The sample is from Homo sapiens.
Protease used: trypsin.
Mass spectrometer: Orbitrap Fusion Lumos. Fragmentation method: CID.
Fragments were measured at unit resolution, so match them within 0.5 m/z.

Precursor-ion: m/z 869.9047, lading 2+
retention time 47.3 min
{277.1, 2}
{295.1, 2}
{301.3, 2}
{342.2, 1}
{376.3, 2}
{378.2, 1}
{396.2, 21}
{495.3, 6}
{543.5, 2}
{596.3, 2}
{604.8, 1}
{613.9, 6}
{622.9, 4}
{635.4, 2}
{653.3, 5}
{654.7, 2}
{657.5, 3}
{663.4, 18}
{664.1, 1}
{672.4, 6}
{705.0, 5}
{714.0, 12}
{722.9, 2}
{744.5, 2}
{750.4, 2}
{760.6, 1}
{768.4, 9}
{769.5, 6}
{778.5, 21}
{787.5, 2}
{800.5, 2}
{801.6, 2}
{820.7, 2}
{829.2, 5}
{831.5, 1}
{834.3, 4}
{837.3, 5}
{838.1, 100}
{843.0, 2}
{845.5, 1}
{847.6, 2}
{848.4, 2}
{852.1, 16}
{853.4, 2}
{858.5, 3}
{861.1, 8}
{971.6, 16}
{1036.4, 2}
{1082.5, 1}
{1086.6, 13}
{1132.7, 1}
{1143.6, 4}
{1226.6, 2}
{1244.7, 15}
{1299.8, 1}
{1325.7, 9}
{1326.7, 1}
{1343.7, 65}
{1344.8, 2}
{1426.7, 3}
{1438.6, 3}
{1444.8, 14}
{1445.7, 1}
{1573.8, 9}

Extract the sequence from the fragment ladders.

A neutral mass of 1737.795 Da follows from the precursor at m/z 869.9047 with charge 2+.

Reading from the C-terminal end, the y series starts at water plus a proton (19.018):
y2 295.1: +276.1 = a gap, perhaps E + F, or E + M(+15.99), or L/I + Y
y3 396.2: +101.1 = T
y4 495.3: +99.1 = V
y5 596.3: +101.0 = T
y6 653.3: +57.0 = G
y7 768.4: +115.1 = D
y 1438.6: +670.2 = residues not identified by this step
Subtract the last y ion from the whole peptide (MH+): 300.2 = A with the terminal +229.16

b series, reading in from the N-terminus, initial value a proton (1.007):
b1 301.3: +300.3 = A with the terminal +229.16
b 657.5: +356.2 = residues not identified by this step
b 858.5: +201.0 = a gap, perhaps N + S
b 971.6: +113.1 = L/I
b 1086.6: +115.0 = D
b 1143.6: +57.0 = G
b 1244.7: +101.1 = T
b 1343.7: +99.0 = V
b 1444.8: +101.1 = T
b 1573.8: +129.0 = E
The last b ion falls 147.0 short of MH+ minus water, which corresponds to a mass that would fit F, or M(+15.99)

So far the sequence reads (tmt)-A<356.2><201.0>LDGTVTE<147.0>, with masses in place of the unread parts. Leu and Ile weigh the same, so both are written L.

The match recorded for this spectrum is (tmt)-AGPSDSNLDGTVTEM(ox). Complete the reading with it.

GPSD weighs 356.133, for the gap of 356.2.
SN weighs 201.075, for the gap of 201.0.
M(ox) weighs 147.035, for the gap of 147.0.
The whole peptide comes to 1737.793 Da, against 1737.795 measured.

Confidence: 99%
Marked peaks: 1343.7 is b12; 396.2 is y3; 971.6 is b8; 1244.7 is b11; 1444.8 is b13; 1086.6 is b9; 768.4 is y7; 1573.8 is b14; 1325.7 is b12-18; 861.1 is prec-18^2; 769.5 is y7 iso1; 495.3 is y4; 653.3 is y6; 1143.6 is b10; 1438.6 is y14; 1426.7 is b13-18; 858.5 is b7; 657.5 is b5; 277.1 is y2-18; 750.4 is y7-18; 1226.6 is b11-18; 1344.8 is b12 iso1; 295.1 is y2; 596.3 is y5; 301.3 is b1; 1445.7 is b13 iso1